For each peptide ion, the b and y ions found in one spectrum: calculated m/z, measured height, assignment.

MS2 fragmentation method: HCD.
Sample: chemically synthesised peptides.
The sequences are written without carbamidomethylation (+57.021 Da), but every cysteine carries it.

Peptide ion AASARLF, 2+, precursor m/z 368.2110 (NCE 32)
143.08(22) = b2
166.09(8) = y1
279.17(4) = y2
297.17(2) = y5²⁺
435.27(7) = y3
457.25(3) = b5
506.31(17) = y4
593.34(100) = y5
664.38(24) = y6

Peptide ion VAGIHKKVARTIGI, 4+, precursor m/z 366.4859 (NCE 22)
132.10(9) = y1
171.11(10) = b2
189.12(7) = y2
367.74(3) = b7²⁺
374.91(2) = y10³⁺
387.91(6) = b11³⁺
412.60(1) = y11³⁺
425.61(7) = b12³⁺
431.61(22) = y12³⁺
444.61(81) = b13³⁺
455.29(100) = y13³⁺
493.33(3) = y9²⁺
559.36(2) = y5
561.86(5) = y10²⁺
581.36(35) = b11²⁺
618.40(2) = y11²⁺
630.39(3) = y6
646.91(3) = y12²⁺
729.46(2) = y7

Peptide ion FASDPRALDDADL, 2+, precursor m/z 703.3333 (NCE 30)
132.10(30) = y1
219.11(80) = b2
247.13(59) = y2
306.14(14) = b3
318.17(4) = y3
421.17(20) = b4
544.75(7) = b10²⁺
637.79(13) = b12²⁺
674.33(4) = b6
858.45(14) = b8
973.47(11) = b9
985.49(100) = y9
1088.50(27) = b10
1100.52(7) = y10
1159.54(28) = b11
1187.55(26) = y11
1258.59(10) = y12
1274.56(27) = b12

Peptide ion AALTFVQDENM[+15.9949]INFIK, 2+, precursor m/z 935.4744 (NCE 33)
143.08(15) = b2
147.11(68) = y1
256.17(52) = b3
260.20(49) = y2
357.21(66) = b4
407.27(36) = y3
504.28(33) = b5
521.31(67) = y4
603.35(16) = b6
634.39(32) = y5
781.43(20) = y6
895.47(33) = y7
1024.51(30) = y8
1139.54(77) = y9
1267.60(100) = y10
1366.67(77) = y11
1513.74(36) = y12
1614.78(12) = y13